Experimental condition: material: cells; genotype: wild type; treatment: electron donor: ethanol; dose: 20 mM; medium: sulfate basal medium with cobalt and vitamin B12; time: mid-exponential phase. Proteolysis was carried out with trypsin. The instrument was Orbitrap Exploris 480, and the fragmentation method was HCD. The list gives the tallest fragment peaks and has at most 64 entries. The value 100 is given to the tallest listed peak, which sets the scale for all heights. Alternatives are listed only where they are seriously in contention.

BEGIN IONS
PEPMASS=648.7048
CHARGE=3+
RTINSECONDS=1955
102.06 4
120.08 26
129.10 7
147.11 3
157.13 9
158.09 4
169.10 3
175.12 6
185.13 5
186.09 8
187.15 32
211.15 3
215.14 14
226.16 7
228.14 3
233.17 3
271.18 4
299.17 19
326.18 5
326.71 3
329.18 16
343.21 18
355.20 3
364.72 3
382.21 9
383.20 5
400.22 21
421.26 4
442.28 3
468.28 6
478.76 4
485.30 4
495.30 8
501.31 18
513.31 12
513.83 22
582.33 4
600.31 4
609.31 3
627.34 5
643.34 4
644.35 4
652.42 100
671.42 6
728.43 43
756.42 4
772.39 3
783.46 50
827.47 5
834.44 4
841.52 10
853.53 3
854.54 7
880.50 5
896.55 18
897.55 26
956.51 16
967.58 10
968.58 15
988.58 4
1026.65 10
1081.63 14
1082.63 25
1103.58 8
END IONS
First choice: ALTNKDIAEFLGGLPKEK (0.98)
Formula: C88H146N22O27 | Calculated monoisotopic mass: 1943.0728 Da | Matched intensity: 32% | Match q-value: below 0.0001 | Protein: Nitrogen fixation protein NifU (nifU, A0A4P6HJT1) | Position in protein: 85-102 | Measured neutral mass: 1943.093 Da | Stretches of unproven order: A1-L2, T3-N4, K5-D6, G13-L14, P15-E17
Annotation: y1 147.11; y4 501.31; y6 671.42; y7 728.43; y7 2+ 364.72; y8 841.52; y8 2+ 421.26; y9 988.58; y16 2+ 880.50; b2 185.13; b4 400.22; b6 643.34; b7 756.42; b8 827.47; b9 956.51; b9 2+ 478.76; b10 1103.58; y1-H2O 129.10; b4-H2O 382.21; a2 157.13; int LGG 228.14; int PKE 355.20; int LPKE 468.28; imm(E) 102.06; imm(F) 120.08
Likely co-fragmented peptide: TLNALMPLVPAR, charge 2, m/z 648.38; its peaks: y1 175.12; b2 215.14; b3 329.18; y3 343.21; y4 442.28; b6 644.35; y6 652.42; y7 783.46; y8 896.55; y9 967.58; y10 1081.63